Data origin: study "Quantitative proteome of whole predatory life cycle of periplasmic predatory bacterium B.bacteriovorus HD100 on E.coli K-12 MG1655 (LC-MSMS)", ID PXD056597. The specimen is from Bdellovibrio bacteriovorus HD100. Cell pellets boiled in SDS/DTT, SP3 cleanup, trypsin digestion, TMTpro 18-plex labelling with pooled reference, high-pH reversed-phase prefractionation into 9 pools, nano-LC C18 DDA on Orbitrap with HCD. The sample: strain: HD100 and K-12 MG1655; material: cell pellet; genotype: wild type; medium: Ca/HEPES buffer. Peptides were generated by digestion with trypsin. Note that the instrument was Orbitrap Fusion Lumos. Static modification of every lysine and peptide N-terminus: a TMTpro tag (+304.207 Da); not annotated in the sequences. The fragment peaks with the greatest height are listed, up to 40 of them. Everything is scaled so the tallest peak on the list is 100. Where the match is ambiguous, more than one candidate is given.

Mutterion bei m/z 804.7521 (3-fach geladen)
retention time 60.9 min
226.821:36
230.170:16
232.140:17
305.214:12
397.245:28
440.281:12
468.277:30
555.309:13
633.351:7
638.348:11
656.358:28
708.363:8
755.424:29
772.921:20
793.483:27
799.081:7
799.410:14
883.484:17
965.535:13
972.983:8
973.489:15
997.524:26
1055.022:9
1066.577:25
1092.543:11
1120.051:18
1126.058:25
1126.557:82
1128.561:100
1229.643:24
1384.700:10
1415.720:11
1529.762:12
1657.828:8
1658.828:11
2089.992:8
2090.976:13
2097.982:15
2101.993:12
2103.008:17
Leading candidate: YSTVQNWYTGDKEGR
ID confidence: 99%
Mods: only the fixed ones
Formula: C95[13C]14H164N24[15N]4O33
Theoretical neutral mass: 2411.2367 Da
Protein's organism: Bdellovibrio bacteriovorus
Order not shown by the fragments: G10-D11, K12-E13, G14-R15
Peak identities: 232.140 is y2, 793.483 is y4, 397.245 is y4^2, 965.535 is y6, 1066.577 is y7, 1229.643 is y8, 1415.720 is y9, 708.363 is y9^2, 1529.762 is y10, 1657.828 is y11, 972.983 is y14^2, 468.277 is b1, 555.309 is b2, 656.358 is b3, 755.424 is b4, 883.484 is b5, 997.524 is b6, 638.348 is b3-H2O, 440.281 is a1, 799.081 is precursor-NH3^3, 305.214 is cleaved tag, 799.410 is precursor-NH3^3 M+1, 973.489 is y14^2 M+1, 1658.828 is y11 M+1